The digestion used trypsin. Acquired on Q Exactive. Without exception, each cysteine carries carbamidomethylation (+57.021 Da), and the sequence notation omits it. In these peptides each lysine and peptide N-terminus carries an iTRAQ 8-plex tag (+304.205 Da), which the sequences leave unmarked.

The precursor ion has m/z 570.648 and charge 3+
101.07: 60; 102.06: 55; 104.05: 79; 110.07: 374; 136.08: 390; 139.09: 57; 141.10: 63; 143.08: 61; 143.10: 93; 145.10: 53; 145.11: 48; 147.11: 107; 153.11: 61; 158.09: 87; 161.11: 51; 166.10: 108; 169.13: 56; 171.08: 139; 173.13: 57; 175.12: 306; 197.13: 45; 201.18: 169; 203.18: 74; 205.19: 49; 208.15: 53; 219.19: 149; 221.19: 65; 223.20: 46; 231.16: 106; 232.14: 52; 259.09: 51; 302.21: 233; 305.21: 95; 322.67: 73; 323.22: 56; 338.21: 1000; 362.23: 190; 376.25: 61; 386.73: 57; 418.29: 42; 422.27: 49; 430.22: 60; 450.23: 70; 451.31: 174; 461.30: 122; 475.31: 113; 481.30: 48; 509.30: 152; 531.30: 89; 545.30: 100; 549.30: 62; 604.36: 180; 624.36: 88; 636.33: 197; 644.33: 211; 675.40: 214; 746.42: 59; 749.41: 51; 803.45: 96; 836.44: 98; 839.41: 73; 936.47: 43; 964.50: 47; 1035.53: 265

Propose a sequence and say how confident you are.
RVDPVYMGLAER
Probability: 95%

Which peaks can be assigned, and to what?
175.12 = y1, 545.30 = y5, 839.41 = y7, 1035.53 = y9, 231.16 = b1²⁺, 675.40 = b3, 338.21 = b3²⁺, 386.73 = b4²⁺, 158.09 = y1-NH3, 102.06 = Imm-E, 104.05 = Imm-M, 136.08 = Imm-Y, 305.21 = intact tag